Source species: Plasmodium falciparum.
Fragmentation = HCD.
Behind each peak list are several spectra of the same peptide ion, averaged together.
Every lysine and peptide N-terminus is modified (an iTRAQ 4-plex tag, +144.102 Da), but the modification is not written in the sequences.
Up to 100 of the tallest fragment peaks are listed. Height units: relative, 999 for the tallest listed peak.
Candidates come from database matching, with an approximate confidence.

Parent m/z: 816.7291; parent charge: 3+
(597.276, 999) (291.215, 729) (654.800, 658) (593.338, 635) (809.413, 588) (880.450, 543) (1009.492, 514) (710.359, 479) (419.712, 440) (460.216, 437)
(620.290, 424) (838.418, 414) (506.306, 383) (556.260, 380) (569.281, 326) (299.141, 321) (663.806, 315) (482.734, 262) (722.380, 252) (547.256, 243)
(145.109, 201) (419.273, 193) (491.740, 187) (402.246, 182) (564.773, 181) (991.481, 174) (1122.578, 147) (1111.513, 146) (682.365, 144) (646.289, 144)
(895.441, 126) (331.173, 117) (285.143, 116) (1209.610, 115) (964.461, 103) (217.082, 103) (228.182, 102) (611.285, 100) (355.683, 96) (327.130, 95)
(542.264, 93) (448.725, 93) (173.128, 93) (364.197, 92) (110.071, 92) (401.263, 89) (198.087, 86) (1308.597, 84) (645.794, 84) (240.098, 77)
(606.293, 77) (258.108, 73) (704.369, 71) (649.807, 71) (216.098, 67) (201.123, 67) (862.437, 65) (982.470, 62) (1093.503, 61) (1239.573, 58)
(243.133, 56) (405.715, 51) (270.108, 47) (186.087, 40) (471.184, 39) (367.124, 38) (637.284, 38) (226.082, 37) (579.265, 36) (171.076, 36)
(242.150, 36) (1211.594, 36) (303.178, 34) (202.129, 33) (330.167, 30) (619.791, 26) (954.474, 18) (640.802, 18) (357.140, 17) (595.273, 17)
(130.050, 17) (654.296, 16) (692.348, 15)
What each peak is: b4+ at 597.28, y1+ at 291.22, b11-H2O++ at 654.80, y4+ at 593.34, y6+ at 809.41, y7+ at 880.45, y8+ at 1009.49, b5+ at 710.36, b6++ at 419.71, b3+ at 460.22, b10++ at 620.29, b6+ at 838.42, y3+ at 506.31, b9++ at 556.26, a4+ at 569.28, b4++ at 299.14, b11++ at 663.81, b8-H2O++ at 482.73, y5+ at 722.38, b9-H2O++ at 547.26, whole tag at 145.11, y2+ at 419.27, b8++ at 491.74, y2-NH3+ at 402.25, y8-H2O+ at 991.48, y9+ at 1122.58, b9+ at 1111.51, a5+ at 682.37, b7+ at 895.44, b2+ at 331.17, y10+ at 1209.61, b8-H2O+ at 964.46, internal-SE at 217.08, b10-H2O++ at 611.29, b5++ at 355.68, internal-SI-CO at 173.13, immonium H at 110.07, y2-H2O+ at 401.26, internal-QS-H2O at 198.09, b11-H2O+ at 1308.60, internal-EQ-H2O at 240.10, internal-EQ at 258.11, y5-H2O+ at 704.37, internal-QS at 216.10, internal-SI at 201.12, y7-H2O+ at 862.44, b8+ at 982.47, b9-H2O+ at 1093.50, b10+ at 1239.57, internal-IE at 243.13, internal-QG at 186.09, b4-H2O+ at 579.27, internal-LQ at 242.15, a10+ at 1211.59, a2+ at 303.18, b1+ at 202.13, internal-SIE at 330.17, a8+ at 954.47, b5-H2O+ at 692.35
Peptide: GEEHLQGSEQSIEASESSQK
Confidence in the match: 99%
Other possibilities: none in contention
Monoisotopic mass: 2447.1656 Da | Explained intensity: 89% | Bonds covered: 19 of 19 | Source protein: Surface protein P113 (P113, Q8ILP3) | Position in protein: 891-910